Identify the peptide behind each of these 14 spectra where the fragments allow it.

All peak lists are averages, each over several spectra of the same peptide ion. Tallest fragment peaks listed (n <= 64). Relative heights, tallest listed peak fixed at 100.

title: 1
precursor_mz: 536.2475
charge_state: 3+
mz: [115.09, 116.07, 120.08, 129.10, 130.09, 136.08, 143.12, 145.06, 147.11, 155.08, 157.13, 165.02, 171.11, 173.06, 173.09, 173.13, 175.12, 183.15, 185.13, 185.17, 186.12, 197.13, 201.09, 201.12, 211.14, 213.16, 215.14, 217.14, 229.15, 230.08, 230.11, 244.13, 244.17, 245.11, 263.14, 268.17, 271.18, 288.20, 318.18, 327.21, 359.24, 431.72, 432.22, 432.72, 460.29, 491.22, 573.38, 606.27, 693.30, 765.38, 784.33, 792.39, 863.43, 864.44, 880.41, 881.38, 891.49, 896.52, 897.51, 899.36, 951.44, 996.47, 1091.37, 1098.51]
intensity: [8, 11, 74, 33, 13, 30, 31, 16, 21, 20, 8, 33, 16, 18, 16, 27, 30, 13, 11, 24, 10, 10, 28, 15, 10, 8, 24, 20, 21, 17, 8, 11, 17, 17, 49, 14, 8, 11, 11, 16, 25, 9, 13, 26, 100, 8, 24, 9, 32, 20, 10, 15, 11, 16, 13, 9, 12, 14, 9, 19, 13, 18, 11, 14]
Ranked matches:
#1 DGGAQHFADC[+31.9898]ITAIR, 99%
Formula: C66H103N21O24S | Cleavages seen: 8 of 14
Matched peaks: 120.08 is imm(F); 145.06 is a2; 173.06 is b2; 175.12 is y1; 230.08 is b3; 271.18 is y2-17; 288.20 is y2; 359.24 is y3; 460.29 is y4; 784.33 is b8; 899.36 is b9

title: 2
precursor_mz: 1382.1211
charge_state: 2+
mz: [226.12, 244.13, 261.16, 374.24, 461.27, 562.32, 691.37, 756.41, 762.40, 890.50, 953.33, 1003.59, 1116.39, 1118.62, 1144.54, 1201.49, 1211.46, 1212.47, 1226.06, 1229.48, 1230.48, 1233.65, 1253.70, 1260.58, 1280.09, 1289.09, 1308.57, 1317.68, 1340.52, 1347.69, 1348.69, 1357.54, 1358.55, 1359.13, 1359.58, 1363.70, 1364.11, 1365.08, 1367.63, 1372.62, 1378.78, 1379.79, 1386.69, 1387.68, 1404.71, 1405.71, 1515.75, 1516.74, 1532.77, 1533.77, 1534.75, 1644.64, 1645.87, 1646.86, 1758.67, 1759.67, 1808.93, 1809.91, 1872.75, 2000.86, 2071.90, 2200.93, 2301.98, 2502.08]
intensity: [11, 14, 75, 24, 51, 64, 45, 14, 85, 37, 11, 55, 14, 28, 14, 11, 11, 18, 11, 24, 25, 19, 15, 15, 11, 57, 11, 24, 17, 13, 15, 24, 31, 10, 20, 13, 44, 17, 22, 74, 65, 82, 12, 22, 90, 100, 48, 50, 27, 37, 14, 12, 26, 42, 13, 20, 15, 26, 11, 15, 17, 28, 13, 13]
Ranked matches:
#1 GQGCYASAGGCYLQGNDDLKAETSINK, 99%
Formula: C114H179N33O43S2 | Cleavages seen: 14 of 26
Matched peaks: 244.13 is y2-17; 261.16 is y2; 374.24 is y3; 461.27 is y4; 562.32 is y5; 691.37 is y6; 762.40 is y7; 890.50 is y8; 1003.59 is y9; 1118.62 is y10; 1233.65 is y11; 1347.69 is y12; 1348.69 is y12 iso1; 1386.69 is y13-18; 1387.68 is y13-17; 1404.71 is y13; 1405.71 is y13 iso1; 1515.75 is y14-17; 1516.74 is y14-17 iso1; 1532.77 is y14; 1533.77 is y14 iso1; 1534.75 is y14 iso2; 1808.93 is y16; 1809.91 is y16 iso1

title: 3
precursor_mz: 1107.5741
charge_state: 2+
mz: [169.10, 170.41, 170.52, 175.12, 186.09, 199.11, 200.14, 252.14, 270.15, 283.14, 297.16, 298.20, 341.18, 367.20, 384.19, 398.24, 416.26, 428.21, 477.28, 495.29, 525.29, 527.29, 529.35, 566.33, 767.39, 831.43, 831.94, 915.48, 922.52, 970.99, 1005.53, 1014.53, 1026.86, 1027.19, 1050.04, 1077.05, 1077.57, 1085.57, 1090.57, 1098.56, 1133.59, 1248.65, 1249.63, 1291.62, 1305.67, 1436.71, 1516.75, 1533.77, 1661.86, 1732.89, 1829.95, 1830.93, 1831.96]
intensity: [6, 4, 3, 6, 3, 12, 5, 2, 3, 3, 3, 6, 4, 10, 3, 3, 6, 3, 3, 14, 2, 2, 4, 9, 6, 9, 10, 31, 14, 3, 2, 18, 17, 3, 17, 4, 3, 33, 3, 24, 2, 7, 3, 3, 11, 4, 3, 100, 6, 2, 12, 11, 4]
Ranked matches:
#1 VAP[+15.9949]TPAKPMGPNDYMVIGLAR, 99%
Formula: C98H160N26O28S2 | Cleavages seen: 11 of 20
Matched peaks: 169.10 is int. PA; 175.12 is y1; 199.11 is int. TP; 200.14 is int. AK; 252.14 is int. TPA-18; 270.15 is int. TPA; 367.20 is b4-18; 398.24 is int. TPAK; 416.26 is y4; 525.29 is int. PAKPM; 529.35 is y5; 767.39 is y14^2; 831.43 is y15^2; 831.94 is y15^2 iso1; 915.48 is y17^2; 922.52 is y8; 1133.59 is y10-18; 1248.65 is y11; 1249.63 is y11 iso1; 1305.67 is y12; 1436.71 is y13; 1533.77 is y14; 1661.86 is y15; 1732.89 is y16; 1829.95 is y17; 1830.93 is y17 iso1; 1831.96 is y17 iso2

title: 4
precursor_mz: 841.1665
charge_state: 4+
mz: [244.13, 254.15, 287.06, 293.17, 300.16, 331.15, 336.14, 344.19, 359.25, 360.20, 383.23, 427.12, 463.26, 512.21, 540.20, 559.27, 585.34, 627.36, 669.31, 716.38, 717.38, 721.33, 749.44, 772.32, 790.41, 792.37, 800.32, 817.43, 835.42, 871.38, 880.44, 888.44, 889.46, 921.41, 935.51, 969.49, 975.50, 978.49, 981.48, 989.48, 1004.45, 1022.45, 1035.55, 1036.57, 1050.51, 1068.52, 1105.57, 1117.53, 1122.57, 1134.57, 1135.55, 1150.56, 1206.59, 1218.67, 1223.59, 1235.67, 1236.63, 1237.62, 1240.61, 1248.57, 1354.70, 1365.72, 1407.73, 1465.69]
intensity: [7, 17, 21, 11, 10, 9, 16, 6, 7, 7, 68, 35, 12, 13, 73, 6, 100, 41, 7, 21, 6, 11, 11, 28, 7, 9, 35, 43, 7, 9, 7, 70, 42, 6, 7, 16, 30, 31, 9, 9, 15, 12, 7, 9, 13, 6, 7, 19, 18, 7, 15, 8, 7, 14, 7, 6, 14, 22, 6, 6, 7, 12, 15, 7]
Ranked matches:
#1 FIEDVETIM[+15.9949]AQIPEGHQTALFSATMPEAIR, 90%
Formula: C148H233N37O48S2 | Cleavages seen: 11 of 29
Matched peaks: 293.17 is y5^2; 344.19 is int. ETI; 359.25 is y3; 585.34 is y5; 716.38 is y6; 717.38 is y6 iso1; 817.43 is y7; 888.44 is y8; 889.46 is y8 iso1; 969.49 is y18-18^2; 975.50 is y9; 978.49 is y18^2; 1105.57 is y10-17; 1122.57 is y10; 1134.57 is y21^2; 1235.67 is y11; 1237.62 is b22^2; 1407.73 is y13

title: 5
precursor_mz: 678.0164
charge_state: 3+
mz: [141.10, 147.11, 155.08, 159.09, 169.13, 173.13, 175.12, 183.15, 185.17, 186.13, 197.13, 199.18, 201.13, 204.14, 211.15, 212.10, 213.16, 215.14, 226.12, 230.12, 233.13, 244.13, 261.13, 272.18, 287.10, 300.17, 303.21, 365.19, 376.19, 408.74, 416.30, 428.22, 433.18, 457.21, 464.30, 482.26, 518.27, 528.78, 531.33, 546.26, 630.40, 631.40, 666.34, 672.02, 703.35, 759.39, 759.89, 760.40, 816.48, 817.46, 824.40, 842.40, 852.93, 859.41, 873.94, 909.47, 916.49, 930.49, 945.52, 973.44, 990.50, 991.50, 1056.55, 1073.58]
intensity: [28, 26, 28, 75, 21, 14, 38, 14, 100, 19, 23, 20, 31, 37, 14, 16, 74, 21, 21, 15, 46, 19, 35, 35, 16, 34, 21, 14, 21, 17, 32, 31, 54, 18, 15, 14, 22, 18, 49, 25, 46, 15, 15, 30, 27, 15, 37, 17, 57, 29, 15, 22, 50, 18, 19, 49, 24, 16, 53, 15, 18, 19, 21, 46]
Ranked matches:
#1 K[+43.9898]LNTEETVQEWVDKIR, 99%
Formula: C88H142N24O31 | Cleavages seen: 9 of 15
Matched peaks: 159.09 is imm(W); 175.12 is y1; 408.74 is y6^2; 416.30 is y3; 528.78 is y8-17^2; 531.33 is y4; 630.40 is y5; 631.40 is y5 iso1; 672.02 is prec-18^3; 816.48 is y6; 842.40 is b7-18; 873.94 is y14^2; 930.49 is y15^2; 945.52 is y7; 1056.55 is y8-17; 1073.58 is y8

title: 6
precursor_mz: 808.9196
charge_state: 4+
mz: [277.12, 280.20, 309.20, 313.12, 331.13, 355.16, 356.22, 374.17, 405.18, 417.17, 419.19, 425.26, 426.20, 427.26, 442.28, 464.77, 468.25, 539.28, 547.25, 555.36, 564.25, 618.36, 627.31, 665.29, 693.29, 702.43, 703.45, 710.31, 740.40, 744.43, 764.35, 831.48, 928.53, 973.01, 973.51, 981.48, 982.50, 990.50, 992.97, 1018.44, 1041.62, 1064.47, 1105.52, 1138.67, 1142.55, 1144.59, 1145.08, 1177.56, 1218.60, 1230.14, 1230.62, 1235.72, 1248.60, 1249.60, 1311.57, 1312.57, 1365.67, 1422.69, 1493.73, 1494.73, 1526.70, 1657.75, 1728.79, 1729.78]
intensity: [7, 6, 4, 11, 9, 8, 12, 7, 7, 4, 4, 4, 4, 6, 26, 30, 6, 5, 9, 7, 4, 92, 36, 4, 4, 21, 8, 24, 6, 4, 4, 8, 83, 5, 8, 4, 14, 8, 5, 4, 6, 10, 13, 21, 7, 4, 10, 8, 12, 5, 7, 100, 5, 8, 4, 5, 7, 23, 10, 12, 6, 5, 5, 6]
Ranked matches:
#1 PQEIACIIVEPVAGNM[+15.9949]NCVPPLPEFLPGLR, 90%
Formula: C145H234N36O41S3 | Cleavages seen: 10 of 29
Matched peaks: 277.12 is int. EF; 355.16 is b3; 374.17 is int. PEF; 425.26 is y4-17; 442.28 is y4; 464.77 is y8^2; 468.25 is b4; 539.28 is b5; 555.36 is y5; 618.36 is y11^2; 702.43 is y6; 703.45 is y6 iso1; 831.48 is y7; 928.53 is y8; 1138.67 is y10; 1235.72 is y11

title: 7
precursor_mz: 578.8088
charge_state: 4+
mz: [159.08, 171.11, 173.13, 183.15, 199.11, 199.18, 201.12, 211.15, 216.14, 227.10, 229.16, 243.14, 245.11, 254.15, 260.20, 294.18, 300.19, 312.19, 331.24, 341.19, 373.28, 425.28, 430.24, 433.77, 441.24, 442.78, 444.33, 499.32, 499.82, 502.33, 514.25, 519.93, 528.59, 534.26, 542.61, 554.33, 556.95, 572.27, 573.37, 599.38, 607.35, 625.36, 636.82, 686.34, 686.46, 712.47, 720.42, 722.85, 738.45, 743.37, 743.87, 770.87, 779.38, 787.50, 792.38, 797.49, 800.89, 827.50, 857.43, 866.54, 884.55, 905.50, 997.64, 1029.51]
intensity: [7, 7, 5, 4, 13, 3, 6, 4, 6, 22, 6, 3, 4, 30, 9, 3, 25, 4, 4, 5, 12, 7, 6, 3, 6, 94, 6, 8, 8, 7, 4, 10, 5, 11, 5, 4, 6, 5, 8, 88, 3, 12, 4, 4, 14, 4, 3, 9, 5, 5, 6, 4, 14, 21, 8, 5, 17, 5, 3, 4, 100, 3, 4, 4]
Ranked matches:
#1 [+43.0058]-LSKEYDHIKDVNDLPELLK, 65%
#2 LSK[+43.0058]EYDHIKDVNDLPELLK, 25%
#3 LSKEYDHIK[+43.0058]DVNDLPELLK, 5%
Matched peaks for the leading candidate: 216.14 is a2; 260.20 is y2; 300.19 is y5^2; 373.28 is y3; 502.33 is y4; 534.26 is b13^3; 599.38 is y5; 636.82 is b10^2; 686.34 is b11^2; 712.47 is y6; 743.37 is b12^2; 743.87 is b12^2 iso1; 792.38 is b13-17^2; 800.89 is b13^2; 827.50 is y7; 857.43 is b14^2; 1029.51 is b8

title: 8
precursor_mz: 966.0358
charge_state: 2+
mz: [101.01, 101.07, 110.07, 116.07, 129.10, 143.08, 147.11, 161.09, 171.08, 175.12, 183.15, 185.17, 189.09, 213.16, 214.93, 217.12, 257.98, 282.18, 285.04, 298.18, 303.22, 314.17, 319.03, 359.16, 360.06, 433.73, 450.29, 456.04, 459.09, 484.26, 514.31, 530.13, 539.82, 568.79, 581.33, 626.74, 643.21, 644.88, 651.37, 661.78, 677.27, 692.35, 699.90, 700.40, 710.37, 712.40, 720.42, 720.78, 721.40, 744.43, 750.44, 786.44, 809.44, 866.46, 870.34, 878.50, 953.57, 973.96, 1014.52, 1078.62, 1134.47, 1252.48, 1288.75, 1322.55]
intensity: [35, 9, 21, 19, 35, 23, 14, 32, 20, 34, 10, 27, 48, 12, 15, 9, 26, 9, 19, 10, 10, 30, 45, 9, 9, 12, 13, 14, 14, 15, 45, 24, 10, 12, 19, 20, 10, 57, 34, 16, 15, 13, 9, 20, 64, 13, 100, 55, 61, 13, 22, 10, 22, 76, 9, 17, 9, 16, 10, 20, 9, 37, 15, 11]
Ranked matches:
#1 VLC[+57.0215]AAQPLSIQVHPNKR, 99%
Formula: C84H143N27O23S | Cleavages seen: 10 of 16
Matched peaks: 101.07 is imm(Q); 110.07 is imm(H); 175.12 is y1; 185.17 is a2; 213.16 is b2; 298.18 is int. PLS; 303.22 is y2; 514.31 is y4; 539.82 is y9^2; 644.88 is y11^2; 651.37 is y5; 699.90 is y12-18^2; 744.43 is y13^2; 750.44 is y6; 878.50 is y7; 1078.62 is y9; 1288.75 is y11

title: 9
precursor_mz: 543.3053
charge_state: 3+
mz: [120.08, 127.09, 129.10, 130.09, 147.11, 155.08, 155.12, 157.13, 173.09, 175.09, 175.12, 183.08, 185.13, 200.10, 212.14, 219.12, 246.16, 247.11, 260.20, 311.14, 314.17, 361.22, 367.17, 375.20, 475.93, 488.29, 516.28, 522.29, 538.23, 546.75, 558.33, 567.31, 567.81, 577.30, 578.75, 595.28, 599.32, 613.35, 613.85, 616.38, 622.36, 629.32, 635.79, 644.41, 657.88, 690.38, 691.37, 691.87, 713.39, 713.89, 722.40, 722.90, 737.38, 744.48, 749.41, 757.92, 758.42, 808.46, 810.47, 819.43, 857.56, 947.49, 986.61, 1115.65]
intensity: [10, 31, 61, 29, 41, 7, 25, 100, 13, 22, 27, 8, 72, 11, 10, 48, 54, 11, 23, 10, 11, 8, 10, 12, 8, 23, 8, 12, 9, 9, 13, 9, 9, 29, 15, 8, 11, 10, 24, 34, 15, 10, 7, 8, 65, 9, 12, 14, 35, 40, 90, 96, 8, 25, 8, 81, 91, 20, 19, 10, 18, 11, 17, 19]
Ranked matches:
#1 LAEAQEELKKLEAR, 99%
Formula: C70H122N20O24 | Cleavages seen: 13 of 13
Matched peaks: 157.13 is a2; 175.12 is y1; 185.13 is b2; 200.10 is int. AQ; 246.16 is y2; 314.17 is b3; 375.20 is y3; 488.29 is y4; 558.33 is y9^2; 613.35 is y10-18^2; 613.85 is y10-17^2; 616.38 is y5; 622.36 is y10^2; 657.88 is y11^2; 713.39 is y12-18^2; 713.89 is y12-17^2; 722.40 is y12^2; 722.90 is y12^2 iso1; 744.48 is y6; 749.41 is y13-17^2; 757.92 is y13^2; 758.42 is y13^2 iso1; 857.56 is y7; 986.61 is y8; 1115.65 is y9

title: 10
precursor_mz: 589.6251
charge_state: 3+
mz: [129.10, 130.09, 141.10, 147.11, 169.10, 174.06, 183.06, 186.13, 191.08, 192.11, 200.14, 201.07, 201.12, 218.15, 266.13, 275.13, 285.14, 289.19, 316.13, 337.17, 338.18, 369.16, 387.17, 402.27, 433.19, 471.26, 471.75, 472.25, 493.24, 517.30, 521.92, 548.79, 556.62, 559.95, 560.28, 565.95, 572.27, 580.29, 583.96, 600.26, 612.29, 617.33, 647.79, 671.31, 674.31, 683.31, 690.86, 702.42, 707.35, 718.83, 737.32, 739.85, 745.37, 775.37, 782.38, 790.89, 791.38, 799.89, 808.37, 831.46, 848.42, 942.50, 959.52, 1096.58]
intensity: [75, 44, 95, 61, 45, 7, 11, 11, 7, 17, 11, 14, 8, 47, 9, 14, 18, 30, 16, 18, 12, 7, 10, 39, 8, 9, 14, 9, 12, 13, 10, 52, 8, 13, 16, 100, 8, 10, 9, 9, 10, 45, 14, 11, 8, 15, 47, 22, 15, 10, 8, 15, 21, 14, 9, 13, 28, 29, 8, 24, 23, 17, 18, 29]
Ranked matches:
#1 APW[+31.9898]FHHQEGKDIAAK, 99%
Formula: C80H115N23O23 | Cleavages seen: 13 of 14
Matched peaks: 129.10 is y1-18; 130.09 is y1-17; 141.10 is a2; 147.11 is y1; 169.10 is b2; 186.13 is int. GK; 200.14 is y2-18; 201.12 is y2-17; 218.15 is y2; 266.13 is int. HQ; 275.13 is int. HH; 285.14 is int. FH; 289.19 is y3; 316.13 is int. PW[+31.9898]; 369.16 is b3-18; 387.17 is b3; 402.27 is y4; 471.26 is y9-18^2; 471.75 is y9-17^2; 517.30 is y5; 548.79 is y10^2; 565.95 is y14^3; 583.96 is prec-17^3; 600.26 is int. PW[+31.9898]FH; 617.33 is y11^2; 674.31 is b11-18^2; 683.31 is b11^2; 690.86 is y12^2; 702.42 is y7; 737.32 is int. PW[+31.9898]FHH; 739.85 is b12^2; 775.37 is b13^2; 790.89 is y13-18^2; 791.38 is y13-17^2; 799.89 is y13^2; 831.46 is y8; 848.42 is y14^2; 942.50 is y9-17; 959.52 is y9; 1096.58 is y10

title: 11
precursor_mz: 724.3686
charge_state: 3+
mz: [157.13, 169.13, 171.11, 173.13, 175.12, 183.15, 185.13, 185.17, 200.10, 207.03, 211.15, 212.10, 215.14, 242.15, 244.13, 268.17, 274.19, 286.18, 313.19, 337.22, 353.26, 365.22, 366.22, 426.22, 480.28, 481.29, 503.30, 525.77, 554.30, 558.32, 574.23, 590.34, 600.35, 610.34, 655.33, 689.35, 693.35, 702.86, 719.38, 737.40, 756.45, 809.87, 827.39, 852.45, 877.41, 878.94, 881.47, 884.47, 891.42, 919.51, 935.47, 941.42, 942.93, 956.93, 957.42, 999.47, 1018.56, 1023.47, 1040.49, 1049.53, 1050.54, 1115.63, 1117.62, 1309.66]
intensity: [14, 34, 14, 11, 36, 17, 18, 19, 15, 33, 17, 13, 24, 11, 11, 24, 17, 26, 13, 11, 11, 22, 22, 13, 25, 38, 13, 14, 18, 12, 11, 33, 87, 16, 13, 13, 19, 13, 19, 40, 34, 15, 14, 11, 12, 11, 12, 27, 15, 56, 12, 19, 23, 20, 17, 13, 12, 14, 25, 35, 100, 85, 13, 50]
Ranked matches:
#1 M[+15.9949]AQENPGVNVPVYGVPINTR, 60%
#2 MAQENP[+15.9949]GVNVPVYGVPINTR, 30%
Matched peaks for the leading candidate: 175.12 is y1; 313.19 is int. VNV; 503.30 is y4; 558.32 is y10^2; 600.35 is y5; 756.45 is y7; 919.51 is y8; 957.42 is b9; 1115.63 is y10

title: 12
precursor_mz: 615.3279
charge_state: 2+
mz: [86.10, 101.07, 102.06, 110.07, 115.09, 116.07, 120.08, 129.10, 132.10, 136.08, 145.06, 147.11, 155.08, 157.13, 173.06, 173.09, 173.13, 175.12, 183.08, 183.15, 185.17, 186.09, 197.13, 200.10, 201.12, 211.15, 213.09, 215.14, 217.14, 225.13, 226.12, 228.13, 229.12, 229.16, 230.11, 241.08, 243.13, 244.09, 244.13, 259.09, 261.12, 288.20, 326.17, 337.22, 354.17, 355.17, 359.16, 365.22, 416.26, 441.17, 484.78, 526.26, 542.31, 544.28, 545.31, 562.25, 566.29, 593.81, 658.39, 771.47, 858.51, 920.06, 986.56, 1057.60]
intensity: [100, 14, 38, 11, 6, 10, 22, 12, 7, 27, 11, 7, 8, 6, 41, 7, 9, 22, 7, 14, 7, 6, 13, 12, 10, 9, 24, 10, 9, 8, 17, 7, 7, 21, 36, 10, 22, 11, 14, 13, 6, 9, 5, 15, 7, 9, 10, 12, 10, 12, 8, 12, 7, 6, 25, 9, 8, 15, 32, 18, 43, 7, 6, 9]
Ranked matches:
#1 [+43.0058]-EAQSLLEQIR, 99%
Formula: C51H88N16O19 | Cleavages seen: 9 of 9
Matched peaks: 86.10 is imm(L/I); 101.07 is imm(Q); 102.06 is imm(E); 145.06 is a1; 173.06 is b1; 175.12 is y1; 244.09 is b2; 288.20 is y2; 416.26 is y3; 441.17 is b4-18; 484.78 is y8-18^2; 545.31 is y4; 658.39 is y5; 771.47 is y6; 858.51 is y7; 986.56 is y8; 1057.60 is y9

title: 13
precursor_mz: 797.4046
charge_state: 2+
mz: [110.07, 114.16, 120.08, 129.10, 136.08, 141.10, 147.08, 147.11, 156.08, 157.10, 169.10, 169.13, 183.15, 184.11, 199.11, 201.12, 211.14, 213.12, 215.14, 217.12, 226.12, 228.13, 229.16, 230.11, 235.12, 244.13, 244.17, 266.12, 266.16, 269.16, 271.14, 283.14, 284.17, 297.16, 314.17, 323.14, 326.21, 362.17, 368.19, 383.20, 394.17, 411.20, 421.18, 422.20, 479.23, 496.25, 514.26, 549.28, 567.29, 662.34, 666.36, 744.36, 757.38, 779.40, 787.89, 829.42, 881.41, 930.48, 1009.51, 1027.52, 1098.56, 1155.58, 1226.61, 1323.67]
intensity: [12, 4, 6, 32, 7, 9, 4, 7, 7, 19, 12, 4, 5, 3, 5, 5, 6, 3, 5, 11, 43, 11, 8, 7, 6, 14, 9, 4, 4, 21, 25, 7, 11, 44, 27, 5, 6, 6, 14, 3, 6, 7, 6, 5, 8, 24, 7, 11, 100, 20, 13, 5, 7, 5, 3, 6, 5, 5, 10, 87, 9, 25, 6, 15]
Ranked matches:
#1 [+43.0058]-INPAGAPTYVPGEHK, 99%
Formula: C71H108N20O22 | Cleavages seen: 11 of 14
Matched peaks: 110.07 is imm(H); 129.10 is a1; 136.08 is imm(Y); 141.10 is int. PA-28; 147.11 is y1; 157.10 is b1; 169.10 is int. PA; 199.11 is int. PT; 226.12 is int. PAG; 266.16 is y2-18; 271.14 is b2; 283.14 is int. NPA; 284.17 is y2; 297.16 is int. PAGA; 362.17 is int. PTY; 368.19 is b3; 421.18 is int. PGEH; 422.20 is b4-17; 479.23 is b5-17; 496.25 is b5; 514.26 is y9^2; 549.28 is b6-18; 567.29 is b6; 662.34 is y13^2; 666.36 is y6; 829.42 is y7; 1009.51 is b10-18; 1027.52 is b10; 1098.56 is y10; 1155.58 is y11; 1226.61 is y12; 1323.67 is y13

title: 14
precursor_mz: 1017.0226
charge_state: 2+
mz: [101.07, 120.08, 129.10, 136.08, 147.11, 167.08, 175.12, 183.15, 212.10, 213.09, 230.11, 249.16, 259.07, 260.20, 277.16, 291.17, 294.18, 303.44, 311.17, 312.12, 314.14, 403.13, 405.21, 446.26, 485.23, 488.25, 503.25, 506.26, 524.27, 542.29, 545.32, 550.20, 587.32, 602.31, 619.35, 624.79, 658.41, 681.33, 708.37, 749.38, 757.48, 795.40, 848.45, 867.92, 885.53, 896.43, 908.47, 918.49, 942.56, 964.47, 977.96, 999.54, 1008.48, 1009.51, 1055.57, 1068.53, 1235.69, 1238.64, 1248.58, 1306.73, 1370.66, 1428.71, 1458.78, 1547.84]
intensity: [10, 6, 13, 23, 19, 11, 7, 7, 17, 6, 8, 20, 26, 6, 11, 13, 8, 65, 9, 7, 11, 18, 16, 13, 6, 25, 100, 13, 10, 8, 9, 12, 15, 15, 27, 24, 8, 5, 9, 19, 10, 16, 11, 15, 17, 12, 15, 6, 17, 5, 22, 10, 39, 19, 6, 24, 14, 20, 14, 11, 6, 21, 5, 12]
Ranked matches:
#1 YIQTVW[+3.9949]GLGYVFVPDGSK, 99%
Formula: C97H141N21O27 | Cleavages seen: 12 of 17
Matched peaks: 101.07 is imm(Q); 120.08 is imm(F); 129.10 is y1-18; 136.08 is imm(Y); 147.11 is y1; 212.10 is int. QT-18; 213.09 is int. PD; 230.11 is int. QT; 249.16 is a2; 277.16 is b2; 291.17 is y3; 405.21 is b3; 485.23 is y5-18; 488.25 is b4-18; 503.25 is y5; 506.26 is b4; 587.32 is b5-18; 602.31 is y6; 749.38 is y7; 795.40 is b6; 848.45 is y8; 1068.53 is y10; 1238.64 is y12; 1428.71 is y13

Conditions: The biological source of the sample is Escherichia coli. For these spectra the fragmentation method was HCD.